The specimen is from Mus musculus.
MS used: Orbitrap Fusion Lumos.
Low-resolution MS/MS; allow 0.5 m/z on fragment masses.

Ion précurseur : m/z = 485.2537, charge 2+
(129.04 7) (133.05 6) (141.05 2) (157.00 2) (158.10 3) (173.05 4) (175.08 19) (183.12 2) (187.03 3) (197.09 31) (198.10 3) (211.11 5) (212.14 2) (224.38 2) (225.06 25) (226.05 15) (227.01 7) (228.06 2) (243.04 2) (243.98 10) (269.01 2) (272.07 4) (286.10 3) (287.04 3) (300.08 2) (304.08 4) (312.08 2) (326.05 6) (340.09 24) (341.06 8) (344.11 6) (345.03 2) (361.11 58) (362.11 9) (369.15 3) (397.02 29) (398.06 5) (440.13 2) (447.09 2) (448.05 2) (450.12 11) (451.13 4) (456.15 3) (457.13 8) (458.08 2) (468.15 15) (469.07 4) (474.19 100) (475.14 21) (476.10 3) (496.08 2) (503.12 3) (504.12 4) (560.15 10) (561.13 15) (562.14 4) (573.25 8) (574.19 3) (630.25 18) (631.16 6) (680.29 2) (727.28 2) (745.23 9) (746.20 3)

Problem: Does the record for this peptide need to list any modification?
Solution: Yes. Modification list: ammonia loss on the N-terminus.

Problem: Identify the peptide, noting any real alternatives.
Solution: [Ammonia-loss]-QLDGVLGER
How sure: 0.99

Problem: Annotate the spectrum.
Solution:
ion	m/z
y1-H2O	157.00
y1-NH3	158.10
y1	175.08
a2	197.09
b2	225.06
y2-H2O	286.10
y2	304.08
a3	312.08
b3	340.09
y3-NH3	344.11
y3	361.11
y3 M+1	362.11
a4	369.15
b4	397.02
b4 M+1	398.06
y4-H2O	456.15
y4-NH3	457.13
y4-NH3 M+1	458.08
a5	468.15
y4	474.19
y4 M+1	475.14
b5	496.08
y5	573.25
y5 M+1	574.19
y6	630.25
y6 M+1	631.16
y7-H2O	727.28
y7	745.23
y7 M+1	746.20

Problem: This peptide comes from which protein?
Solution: Keratin, type II cytoskeletal 5 (Krt5, Q922U2), residues 223 to 231.